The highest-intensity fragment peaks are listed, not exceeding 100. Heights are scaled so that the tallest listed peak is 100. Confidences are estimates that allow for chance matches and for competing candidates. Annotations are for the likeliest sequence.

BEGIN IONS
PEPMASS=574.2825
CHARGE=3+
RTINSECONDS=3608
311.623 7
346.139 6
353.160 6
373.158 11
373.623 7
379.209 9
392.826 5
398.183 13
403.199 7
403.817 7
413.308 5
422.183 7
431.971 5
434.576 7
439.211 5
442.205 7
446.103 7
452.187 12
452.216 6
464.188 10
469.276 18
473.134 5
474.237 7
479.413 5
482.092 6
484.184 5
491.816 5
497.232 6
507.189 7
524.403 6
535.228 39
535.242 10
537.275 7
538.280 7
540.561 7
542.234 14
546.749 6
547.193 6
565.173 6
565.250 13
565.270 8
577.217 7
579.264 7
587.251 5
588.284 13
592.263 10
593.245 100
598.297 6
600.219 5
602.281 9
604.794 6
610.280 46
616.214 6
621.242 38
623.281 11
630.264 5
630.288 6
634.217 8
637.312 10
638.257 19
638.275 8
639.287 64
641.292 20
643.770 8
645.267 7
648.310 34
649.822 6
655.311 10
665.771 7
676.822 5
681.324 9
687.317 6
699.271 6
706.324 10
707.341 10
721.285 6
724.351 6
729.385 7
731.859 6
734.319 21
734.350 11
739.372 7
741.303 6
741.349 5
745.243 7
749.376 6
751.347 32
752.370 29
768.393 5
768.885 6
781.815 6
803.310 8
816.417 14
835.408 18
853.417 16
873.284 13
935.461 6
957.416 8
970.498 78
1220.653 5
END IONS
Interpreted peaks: 469.276 is y_4 | 729.385 is y_6 +PY | 816.417 is y_7 +S | 970.498 is y_9 +PG | 1220.653 is y_11 +HI | 739.372 is y_13++ +EQ | 638.275 is b_5 | 751.347 is b_6 +I | 484.184 is b_4-NH3 | 621.242 is b_5-NH3 | 734.319 is b_6-NH3
Proposed peptides:
1. WGEQHIPGSPYHITV [99%]
Modified residues: none
Molecular formula: C80H113N21O22
Monoisotopic mass: 1719.8369 Da
Share of listed intensity explained: 19%
Bond coverage: 7 of 14

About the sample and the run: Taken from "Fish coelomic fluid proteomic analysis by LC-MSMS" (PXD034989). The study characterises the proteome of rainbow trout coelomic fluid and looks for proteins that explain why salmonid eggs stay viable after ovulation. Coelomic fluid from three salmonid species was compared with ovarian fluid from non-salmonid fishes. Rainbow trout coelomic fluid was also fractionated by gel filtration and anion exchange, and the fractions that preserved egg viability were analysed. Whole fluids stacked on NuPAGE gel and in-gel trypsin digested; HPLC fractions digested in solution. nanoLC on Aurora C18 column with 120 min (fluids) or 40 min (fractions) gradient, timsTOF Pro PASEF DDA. Protease for the digest: trypsin. Note that the instrument was timsTOF Pro.